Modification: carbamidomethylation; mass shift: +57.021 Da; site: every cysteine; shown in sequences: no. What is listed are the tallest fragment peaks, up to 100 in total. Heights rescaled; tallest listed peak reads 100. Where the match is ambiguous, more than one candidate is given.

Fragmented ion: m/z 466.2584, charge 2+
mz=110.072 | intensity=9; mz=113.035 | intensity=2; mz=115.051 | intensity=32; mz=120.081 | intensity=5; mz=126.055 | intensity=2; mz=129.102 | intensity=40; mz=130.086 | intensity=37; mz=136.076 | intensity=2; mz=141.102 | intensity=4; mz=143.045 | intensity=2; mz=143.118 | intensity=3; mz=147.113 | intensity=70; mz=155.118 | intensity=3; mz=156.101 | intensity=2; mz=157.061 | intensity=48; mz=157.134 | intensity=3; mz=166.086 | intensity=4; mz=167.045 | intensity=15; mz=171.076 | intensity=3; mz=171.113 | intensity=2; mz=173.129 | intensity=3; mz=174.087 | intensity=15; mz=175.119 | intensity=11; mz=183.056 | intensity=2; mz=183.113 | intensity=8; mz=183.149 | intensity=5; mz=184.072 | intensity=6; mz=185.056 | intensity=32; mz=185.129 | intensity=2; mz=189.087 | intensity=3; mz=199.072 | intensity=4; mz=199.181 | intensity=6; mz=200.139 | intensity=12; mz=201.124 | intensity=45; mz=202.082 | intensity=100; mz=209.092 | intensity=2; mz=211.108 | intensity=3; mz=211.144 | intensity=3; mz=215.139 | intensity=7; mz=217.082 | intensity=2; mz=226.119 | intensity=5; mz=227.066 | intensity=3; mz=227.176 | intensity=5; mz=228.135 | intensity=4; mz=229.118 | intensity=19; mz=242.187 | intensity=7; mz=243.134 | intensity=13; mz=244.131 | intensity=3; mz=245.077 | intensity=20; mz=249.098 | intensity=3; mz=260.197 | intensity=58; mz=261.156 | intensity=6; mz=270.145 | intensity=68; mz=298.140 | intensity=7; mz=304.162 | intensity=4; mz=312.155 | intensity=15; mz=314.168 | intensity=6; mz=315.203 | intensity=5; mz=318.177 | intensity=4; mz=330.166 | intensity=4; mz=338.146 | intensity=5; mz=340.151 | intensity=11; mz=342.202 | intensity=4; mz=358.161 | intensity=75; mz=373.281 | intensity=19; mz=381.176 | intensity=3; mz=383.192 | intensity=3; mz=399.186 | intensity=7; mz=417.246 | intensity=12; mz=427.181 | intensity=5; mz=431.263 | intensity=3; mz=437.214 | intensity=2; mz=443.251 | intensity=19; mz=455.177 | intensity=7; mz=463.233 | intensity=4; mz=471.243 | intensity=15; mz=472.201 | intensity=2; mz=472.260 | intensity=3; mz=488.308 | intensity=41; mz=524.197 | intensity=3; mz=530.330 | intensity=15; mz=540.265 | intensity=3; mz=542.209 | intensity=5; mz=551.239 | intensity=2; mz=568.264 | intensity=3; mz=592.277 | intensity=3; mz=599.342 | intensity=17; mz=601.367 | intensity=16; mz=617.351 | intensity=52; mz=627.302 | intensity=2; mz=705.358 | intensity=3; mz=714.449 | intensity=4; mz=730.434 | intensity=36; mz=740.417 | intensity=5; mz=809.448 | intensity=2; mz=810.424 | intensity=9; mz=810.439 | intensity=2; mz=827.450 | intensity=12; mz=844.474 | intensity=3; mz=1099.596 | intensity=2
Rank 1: SNIEDIIK
Chance of being right: 0.99
Chemical formula: C40H70N10O15; Bond coverage: 7 of 7; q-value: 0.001; Precursor neutral mass: 930.502 Da
Matched peaks: 202.082 -> b2 | 358.161 -> int IED | 147.113 -> y1 | 260.197 -> y2 | 617.351 -> y5 | 201.124 -> int DI-CO | 488.308 -> y4 | 129.102 -> y1-H2O | 130.086 -> y1-NH3 | 730.434 -> y6 | 185.056 -> b2-NH3 | 245.077 -> int ED | 229.118 -> int DI | 373.281 -> y3 | 599.342 -> y5-H2O | 174.087 -> a2 | 471.243 -> int IEDI | 243.134 -> int IE | 827.450 -> y7-NH3 | 200.139 -> int NI-CO | 340.151 -> int IED-H2O | 215.139 -> int IE-CO | 242.187 -> y2-H2O | 298.140 -> b3-NH3 | 199.181 -> int II-CO | 184.072 -> b2-H2O | 542.209 -> b5-NH3 | 427.181 -> b4-NH3 | 227.176 -> int II | 342.202 -> int DII | 228.135 -> int NI | 844.474 -> y7 | 227.066 -> int ED-H2O | 472.201 -> int NIED | 217.082 -> int ED-CO

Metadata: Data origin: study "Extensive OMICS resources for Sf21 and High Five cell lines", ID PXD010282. Species listed for the study: Spodoptera frugiperda and Trichoplusia ni. Sample conditions: strain: Sf21; material: cells; extract: tryptic peptides, high pH reversed-phase prefractionated; method: MaxQuant Andromeda peak list, HCD FTMS. Protein digestion was performed with trypsin. Fragment peaks have been charge-reduced to 1+ wherever their charge could be determined.